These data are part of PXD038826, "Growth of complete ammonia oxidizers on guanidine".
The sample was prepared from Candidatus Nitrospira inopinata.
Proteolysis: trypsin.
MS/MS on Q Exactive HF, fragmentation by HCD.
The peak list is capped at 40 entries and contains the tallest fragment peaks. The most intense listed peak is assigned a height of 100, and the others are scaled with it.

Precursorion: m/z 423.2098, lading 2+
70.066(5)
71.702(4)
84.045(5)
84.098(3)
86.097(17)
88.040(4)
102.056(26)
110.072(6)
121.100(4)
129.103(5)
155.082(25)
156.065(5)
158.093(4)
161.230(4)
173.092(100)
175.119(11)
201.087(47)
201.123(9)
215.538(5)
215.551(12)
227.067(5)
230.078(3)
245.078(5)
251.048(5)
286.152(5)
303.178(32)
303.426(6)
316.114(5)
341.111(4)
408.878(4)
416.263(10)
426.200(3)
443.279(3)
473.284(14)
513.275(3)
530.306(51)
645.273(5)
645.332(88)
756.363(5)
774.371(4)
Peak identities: 84.045 is E-H2O immonium; 86.097 is L/I immonium; 88.040 is D immonium; 102.056 is E immonium; 158.093 is y1-NH3+; 173.092 is a2+; 175.119 is y1+; 201.087 is b2+; 227.067 is internal-ED-H2O; 230.078 is internal-DGG; 245.078 is internal-ED; 286.152 is y3-NH3+; 303.178 is y3+; 316.114 is b3+; 416.263 is y4+; 473.284 is y5+; 513.275 is y6-NH3+; 530.306 is y6+; 645.332 is y7+; 756.363 is y8-H2O+; 774.371 is y8+
Assignment: AEDGGIGAR
Est. probability: 0.99
Precursor error: +1.4 ppm; Backbone bonds with an ion: 7 of 8; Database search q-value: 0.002; Protein: Nitrite oxidoreductase, alpha subunit (nxrA, A0A0S4KRS1); Residues: 1105-1113; Organism: Candidatus Nitrospira; Stretches of unproven order: G7-A8